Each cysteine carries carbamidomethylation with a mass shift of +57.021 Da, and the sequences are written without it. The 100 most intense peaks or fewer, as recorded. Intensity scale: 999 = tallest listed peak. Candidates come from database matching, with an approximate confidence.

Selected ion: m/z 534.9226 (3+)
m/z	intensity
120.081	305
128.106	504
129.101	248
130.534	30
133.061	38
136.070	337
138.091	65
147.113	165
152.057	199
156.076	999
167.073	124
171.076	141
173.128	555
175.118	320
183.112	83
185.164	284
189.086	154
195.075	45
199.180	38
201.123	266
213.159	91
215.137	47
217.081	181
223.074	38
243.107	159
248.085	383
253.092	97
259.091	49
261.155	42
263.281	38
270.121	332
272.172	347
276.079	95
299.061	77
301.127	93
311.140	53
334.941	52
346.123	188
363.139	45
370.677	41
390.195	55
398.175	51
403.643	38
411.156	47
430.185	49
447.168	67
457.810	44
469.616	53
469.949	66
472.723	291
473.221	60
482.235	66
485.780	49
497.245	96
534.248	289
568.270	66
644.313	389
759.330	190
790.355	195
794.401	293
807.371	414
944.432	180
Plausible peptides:
1. VTSEELHYFVQNH (prob. 99%)
PTMs: none; Calculated monoisotopic mass: 1601.7474 Da; Explained intensity: 52%; Bond coverage: 8 of 12; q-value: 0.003; Protein: Cytochrome b-c1 complex subunit 2, mitochondrial (UQCRC2, P22695); Protein positions: 200-212; Specificity: one end was not made by the enzyme; Order not fixed by the main ion series: V1-T2, S3-L6
Matched peaks:
m/z 156.08: y1
m/z 173.13: a2
m/z 807.37: y6
m/z 644.31: y5
m/z 270.12: y2
m/z 120.08: imm F
m/z 472.72: y7²⁺
m/z 201.12: b2
m/z 790.36: y6-NH3
m/z 346.12: int SEE
m/z 217.08: int SE
m/z 944.43: y7
m/z 243.11: int QN
m/z 189.09: int TS
m/z 171.08: int TS-H2O
m/z 253.09: y2-NH3
m/z 497.25: y4
m/z 301.13: int HY
m/z 183.11: b2-H2O
m/z 447.17: int TSEE
m/z 473.22: y7²⁺ M+1
m/z 311.14: int YF
m/z 398.18: y3
m/z 259.09: int EE

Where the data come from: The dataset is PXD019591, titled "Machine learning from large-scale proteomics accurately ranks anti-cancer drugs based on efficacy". Taxonomy: Homo sapiens. The sample: material: cancer cell line. The peptides come from proteins digested with trypsin. The data come from Q Exactive Plus.